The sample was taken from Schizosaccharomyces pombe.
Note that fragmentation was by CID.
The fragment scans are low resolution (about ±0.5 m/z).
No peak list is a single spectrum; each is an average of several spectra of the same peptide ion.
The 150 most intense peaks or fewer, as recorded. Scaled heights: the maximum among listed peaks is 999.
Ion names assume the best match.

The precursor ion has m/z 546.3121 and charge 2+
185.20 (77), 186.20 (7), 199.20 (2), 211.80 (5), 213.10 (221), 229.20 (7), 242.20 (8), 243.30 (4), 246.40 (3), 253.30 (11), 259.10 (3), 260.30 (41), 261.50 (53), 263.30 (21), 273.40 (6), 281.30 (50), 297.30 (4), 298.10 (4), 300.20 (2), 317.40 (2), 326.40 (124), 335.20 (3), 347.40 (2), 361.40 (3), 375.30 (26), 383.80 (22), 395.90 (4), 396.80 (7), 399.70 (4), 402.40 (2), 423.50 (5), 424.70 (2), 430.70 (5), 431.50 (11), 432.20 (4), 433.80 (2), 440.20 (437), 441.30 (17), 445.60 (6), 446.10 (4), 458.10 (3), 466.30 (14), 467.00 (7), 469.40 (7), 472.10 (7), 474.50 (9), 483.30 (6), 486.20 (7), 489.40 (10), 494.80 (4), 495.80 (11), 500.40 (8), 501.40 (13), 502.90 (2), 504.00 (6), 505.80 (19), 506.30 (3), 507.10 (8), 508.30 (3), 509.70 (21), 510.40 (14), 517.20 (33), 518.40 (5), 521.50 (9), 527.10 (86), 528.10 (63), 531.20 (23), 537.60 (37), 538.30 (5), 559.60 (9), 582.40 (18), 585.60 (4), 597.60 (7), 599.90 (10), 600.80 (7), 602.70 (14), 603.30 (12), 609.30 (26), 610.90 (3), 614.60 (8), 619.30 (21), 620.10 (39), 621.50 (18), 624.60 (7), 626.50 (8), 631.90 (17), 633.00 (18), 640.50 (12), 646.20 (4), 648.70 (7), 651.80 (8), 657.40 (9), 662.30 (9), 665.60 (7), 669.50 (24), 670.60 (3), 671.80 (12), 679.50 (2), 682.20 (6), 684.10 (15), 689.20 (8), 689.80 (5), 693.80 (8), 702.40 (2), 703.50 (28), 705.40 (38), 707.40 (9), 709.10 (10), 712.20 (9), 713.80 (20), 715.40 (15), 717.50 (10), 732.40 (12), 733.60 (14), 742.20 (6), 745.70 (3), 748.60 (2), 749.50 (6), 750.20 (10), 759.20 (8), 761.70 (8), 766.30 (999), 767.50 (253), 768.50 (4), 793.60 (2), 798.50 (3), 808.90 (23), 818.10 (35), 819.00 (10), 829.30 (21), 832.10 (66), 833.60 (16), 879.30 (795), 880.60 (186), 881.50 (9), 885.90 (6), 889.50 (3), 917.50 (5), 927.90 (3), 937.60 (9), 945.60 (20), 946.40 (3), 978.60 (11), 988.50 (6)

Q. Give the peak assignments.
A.
m/z 260.30: y2
m/z 375.30: y3
m/z 669.50: y5
m/z 766.30: y6
m/z 383.80: y6(2+)
m/z 879.30: y7
m/z 440.20: y7(2+)
m/z 213.10: b2
m/z 326.40: b3
m/z 945.60: b8
m/z 185.20: a2
m/z 670.60: y5 M+1
m/z 946.40: b8 M+1

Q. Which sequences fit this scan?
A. LVLPYMDIK
Estimated probability: 0.99

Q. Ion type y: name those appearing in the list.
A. y2, y3, y5, y6 and y7.

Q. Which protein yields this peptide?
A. Probable isocitrate dehydrogenase [NADP], mitochondrial (idp1, O14254), residues 61 to 69.